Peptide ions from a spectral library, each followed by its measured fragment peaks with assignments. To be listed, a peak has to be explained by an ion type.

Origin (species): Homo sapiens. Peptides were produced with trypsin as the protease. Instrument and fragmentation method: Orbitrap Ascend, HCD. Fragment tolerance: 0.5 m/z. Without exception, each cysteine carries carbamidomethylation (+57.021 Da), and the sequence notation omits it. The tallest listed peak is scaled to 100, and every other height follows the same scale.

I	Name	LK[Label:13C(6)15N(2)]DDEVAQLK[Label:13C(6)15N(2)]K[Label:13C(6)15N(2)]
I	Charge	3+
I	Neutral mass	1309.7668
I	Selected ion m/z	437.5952
[137.13,100] (y1-18)
[155.12,21] (y1)
[183.13,8] (b3^2)
[250.15,21] (b2)
[273.24,6] (y2-18)
[291.20,24] (y2)
[302.13,6] (y5^2)
[365.22,5] (b3)
[404.32,20] (y3)
[407.31,8] (y7-18^2)
[480.25,8] (b4)
[514.38,15] (y4-18)
[531.29,20] (y9^2)
[532.37,42] (y4)
[590.39,10] (y10-18^2)
[599.37,18] (y10^2)
[603.50,57] (y5)
[609.36,29] (b5)
[690.36,4] (b6-18)
[702.56,18] (y6)
[703.41,8] (y6 iso1)
[708.40,10] (b6)
[831.57,7] (y7)
[946.57,4] (y8)
[1061.68,8] (y9)
$$$$
Reliability: 0.99

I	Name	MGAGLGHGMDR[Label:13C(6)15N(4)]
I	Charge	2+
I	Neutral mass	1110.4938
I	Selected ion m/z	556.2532
[167.12,5] (y1-18)
[171.13,12] (b2-18)
[185.10,32] (y1)
[189.10,19] (b2)
[260.04,7] (b3)
[282.17,8] (y2-18)
[313.11,12] (y5^2 or b7^2)
[317.13,8] (b4)
[341.57,13] (y6^2 or b8^2)
[398.22,10] (y7^2)
[426.82,33] (y8^2)
[459.27,5] (a6)
[462.19,30] (y9^2)
[488.29,44] (y4)
[490.74,38] (y10^2)
[547.33,24] (parent-18^2)
[624.36,8] (b7)
[625.29,32] (y5)
[626.40,6] (y5 iso1)
[682.36,100] (y6)
[795.46,12] (y7)
[796.40,8] (y7 iso1)
[812.38,7] (b9)
[852.50,40] (y8)
[923.49,19] (y9)
[927.48,6] (b10)
[980.55,41] (y10)
$$$$
Reliability: 0.99